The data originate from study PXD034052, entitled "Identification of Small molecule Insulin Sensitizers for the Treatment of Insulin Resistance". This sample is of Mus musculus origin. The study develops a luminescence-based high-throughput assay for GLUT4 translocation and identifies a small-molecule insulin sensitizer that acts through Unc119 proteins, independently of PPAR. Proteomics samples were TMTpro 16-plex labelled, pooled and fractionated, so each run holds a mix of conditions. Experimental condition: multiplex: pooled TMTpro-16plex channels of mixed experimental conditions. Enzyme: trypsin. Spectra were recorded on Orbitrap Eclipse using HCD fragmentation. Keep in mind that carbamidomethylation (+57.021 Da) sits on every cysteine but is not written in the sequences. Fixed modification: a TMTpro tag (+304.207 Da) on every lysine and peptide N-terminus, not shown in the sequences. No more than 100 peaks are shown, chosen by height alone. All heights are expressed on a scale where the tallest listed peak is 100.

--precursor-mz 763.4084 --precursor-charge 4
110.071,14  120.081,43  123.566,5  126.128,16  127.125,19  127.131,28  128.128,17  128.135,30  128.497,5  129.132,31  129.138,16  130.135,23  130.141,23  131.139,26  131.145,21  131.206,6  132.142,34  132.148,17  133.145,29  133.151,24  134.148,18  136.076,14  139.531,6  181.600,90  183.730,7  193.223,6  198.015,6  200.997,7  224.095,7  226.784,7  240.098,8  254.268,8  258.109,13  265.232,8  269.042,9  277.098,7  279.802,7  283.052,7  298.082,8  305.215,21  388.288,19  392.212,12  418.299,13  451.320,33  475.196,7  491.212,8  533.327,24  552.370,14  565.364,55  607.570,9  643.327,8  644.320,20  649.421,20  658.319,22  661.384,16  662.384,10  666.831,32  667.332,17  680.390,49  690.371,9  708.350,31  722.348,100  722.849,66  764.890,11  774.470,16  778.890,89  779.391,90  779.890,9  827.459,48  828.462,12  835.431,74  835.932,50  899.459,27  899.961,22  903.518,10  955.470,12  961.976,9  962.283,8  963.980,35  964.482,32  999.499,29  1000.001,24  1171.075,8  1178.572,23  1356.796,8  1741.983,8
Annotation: 451.32 is y1 +K, 565.36 is y2 +N, 680.39 is y3 +D, 827.46 is y4 +F, 418.30 is b1 +I, 533.33 is b2 +D, 661.38 is b3 +Q, 774.47 is b4 +L, 903.52 is b5 +E, 1178.57 is b7 +CD, 658.32 is b8^2 +H, 722.35 is b9^2 +Q, 778.89 is b10^2 +L, 835.43 is b11^2 +I, 899.46 is b12^2 +Q, 963.98 is b13^2 +E, 999.50 is b14^2 +A, 662.38 is y3-H2O, 955.47 is b13-NH3^2, 240.10 is QE-H2O internal, 258.11 is QE internal, 110.07 is H immonium, 120.08 is F immonium, 305.22 is intact tag, 126.13 is reporter ion, 127.13 is reporter ion, 127.13 is reporter ion, 128.13 is reporter ion, 128.14 is reporter ion, 129.13 is reporter ion, 129.14 is reporter ion, 130.14 is reporter ion, 130.14 is reporter ion, 131.14 is reporter ion, 131.15 is reporter ion, 132.14 is reporter ion, 132.15 is reporter ion, 133.15 is reporter ion, 133.15 is reporter ion, 134.15 is reporter ion, 722.85 is b9^2+i, 779.39 is b10^2+i, 779.89 is b10^2+2i, 828.46 is y4+i, 835.93 is b11^2+i, 899.96 is b12^2+i, 964.48 is b13^2+i, 1000.00 is b14^2+i
Potential peptides: {"IDQLECDHQLIQEALIFDNK": "confident"}
Mods: only the fixed ones
Theoretical neutral mass: 3049.6040 Da
Share of listed intensity explained: 75%
Cleavages seen: 17 of 19
From protein: Alpha-actinin-1 (Actn1, Q7TPR4)
Protein positions: 685-704
Neutral mass: 3049.604 Da